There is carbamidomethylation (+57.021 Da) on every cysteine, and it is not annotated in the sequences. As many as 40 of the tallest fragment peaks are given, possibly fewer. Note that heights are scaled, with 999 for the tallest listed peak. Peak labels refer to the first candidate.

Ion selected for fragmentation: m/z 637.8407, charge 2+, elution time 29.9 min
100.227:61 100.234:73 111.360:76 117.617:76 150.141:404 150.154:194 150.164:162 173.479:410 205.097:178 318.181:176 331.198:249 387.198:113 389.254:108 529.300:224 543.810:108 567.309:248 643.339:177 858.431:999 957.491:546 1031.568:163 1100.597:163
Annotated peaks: 331.198: y3, 529.300: y5, 643.339: y6, 858.431: y8, 957.491: y9, 205.097: b2, 318.181: b3
Sequences that fit: {"FGLVSQNPTPSK": 0.99}
Elemental formula: C57H91N15O18
Matched intensity: 52%
Bond coverage: 6 of 11
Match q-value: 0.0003
Protein match: Uncharacterized protein (SJAG_03304, B6K3W2)

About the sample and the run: Sample source (organism): Schizosaccharomyces japonicus. Sample details: material: vegetative cells; genotype: Pab2-TurboID fusion; treatment: bait: Pab2-TurboID proximity labeling; extract: streptavidin enrichment of biotinylated proteins. Proteins were cut into peptides with trypsin. The fragmentation method was HCD, and the measurements were made on Orbitrap Fusion.